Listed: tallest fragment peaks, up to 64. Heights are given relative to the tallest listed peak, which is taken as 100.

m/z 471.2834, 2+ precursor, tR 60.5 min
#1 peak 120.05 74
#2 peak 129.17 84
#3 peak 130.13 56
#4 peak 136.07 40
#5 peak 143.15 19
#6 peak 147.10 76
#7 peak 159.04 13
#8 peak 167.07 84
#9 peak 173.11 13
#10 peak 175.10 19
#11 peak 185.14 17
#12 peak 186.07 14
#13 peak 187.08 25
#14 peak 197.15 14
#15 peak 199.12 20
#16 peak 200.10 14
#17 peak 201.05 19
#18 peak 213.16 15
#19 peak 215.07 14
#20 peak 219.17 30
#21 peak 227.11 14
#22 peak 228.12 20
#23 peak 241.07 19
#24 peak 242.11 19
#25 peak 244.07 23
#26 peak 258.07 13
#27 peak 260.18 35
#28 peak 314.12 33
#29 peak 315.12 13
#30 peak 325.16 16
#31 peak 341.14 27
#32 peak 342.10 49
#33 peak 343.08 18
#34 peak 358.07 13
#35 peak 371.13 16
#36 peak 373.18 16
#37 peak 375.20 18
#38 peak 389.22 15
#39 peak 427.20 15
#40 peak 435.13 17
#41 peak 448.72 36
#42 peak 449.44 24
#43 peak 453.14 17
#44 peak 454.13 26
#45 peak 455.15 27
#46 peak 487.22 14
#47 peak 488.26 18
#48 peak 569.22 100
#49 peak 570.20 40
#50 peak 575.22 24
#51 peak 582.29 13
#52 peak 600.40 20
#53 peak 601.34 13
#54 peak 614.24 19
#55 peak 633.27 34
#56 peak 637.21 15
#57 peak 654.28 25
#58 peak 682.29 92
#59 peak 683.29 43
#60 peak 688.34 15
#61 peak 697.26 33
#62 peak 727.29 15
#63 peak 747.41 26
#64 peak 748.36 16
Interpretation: H(+57.02)FLNLLK
Posterior probability: 80%
Not ruled out: (+57.02)-HFLNLLK (prob. 10%)
The site of the modification is ambiguous.
Measured neutral mass: 940.552 Da
Matched peaks (first sequence): y1+ +K 147.10, y2+ +L 260.18, y3+ +L 373.18, y4+ +N 487.22, y4++ 244.07, y5+ +L 600.40, y6+ +F 747.41, b2+ +H(+57.02)F 342.10, b3+ +L 455.15, b4+ +N 569.22, b5+ +L 682.29, y2-H2O+ 242.11, a1+ 167.07, a2+ 314.12, a3+ 427.20, immonium F 120.05, b4+ M+1 570.20, b5+ M+1 683.29, y6+ M+1 748.36

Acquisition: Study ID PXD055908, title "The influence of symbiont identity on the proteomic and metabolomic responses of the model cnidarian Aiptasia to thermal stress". This one is from Exaiptasia diaphana. Conditions of this sample: material: host tissue fraction (symbionts removed). Digested with trypsin. MS instrument: Orbitrap Fusion Lumos | fragmentation: HCD. Fragment tolerance: 0.5 m/z.